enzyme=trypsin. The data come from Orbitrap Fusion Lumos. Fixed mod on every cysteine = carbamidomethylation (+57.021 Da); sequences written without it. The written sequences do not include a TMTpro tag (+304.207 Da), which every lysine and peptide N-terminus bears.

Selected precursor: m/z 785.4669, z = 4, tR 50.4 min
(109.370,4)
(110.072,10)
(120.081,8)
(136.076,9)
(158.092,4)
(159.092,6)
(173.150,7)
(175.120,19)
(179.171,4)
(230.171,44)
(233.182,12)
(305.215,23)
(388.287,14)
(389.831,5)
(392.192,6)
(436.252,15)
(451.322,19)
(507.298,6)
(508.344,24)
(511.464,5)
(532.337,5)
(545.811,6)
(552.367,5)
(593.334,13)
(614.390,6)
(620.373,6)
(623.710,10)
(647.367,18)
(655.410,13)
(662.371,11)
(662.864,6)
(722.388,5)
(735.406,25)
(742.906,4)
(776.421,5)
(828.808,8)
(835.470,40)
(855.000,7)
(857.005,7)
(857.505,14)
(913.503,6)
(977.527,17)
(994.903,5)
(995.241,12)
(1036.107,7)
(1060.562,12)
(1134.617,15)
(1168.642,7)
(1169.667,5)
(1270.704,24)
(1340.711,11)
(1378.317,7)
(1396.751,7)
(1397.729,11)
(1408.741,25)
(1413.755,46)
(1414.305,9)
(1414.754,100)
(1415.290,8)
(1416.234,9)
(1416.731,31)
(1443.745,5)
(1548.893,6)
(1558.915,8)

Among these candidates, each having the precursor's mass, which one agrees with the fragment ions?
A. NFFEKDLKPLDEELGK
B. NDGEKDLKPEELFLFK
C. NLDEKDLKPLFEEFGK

C, namely NLDEKDLKPLFEEFGK.

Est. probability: 99%
Assigned peaks: 120.081 -> immonium F | 305.215 -> whole tag | 451.322 -> y1 | 508.344 -> y2 | 532.337 -> b2 | 623.710 -> b8+++ | 647.367 -> b3 | 655.410 -> y3 | 662.371 -> b6++ | 776.421 -> b4 | 828.808 -> b13+++ | 913.503 -> y5 | 1060.562 -> y6 | 1169.667 -> b12-NH3++ | 1270.704 -> y8
Likely also present: MALDIEIAAYR, 2+, precursor 785.44. Ions: 175.120 -> y1 | 620.373 -> b3 | 722.388 -> y6 | 735.406 -> b4 | 835.470 -> y7 | 977.527 -> b6 | 1134.617 -> y10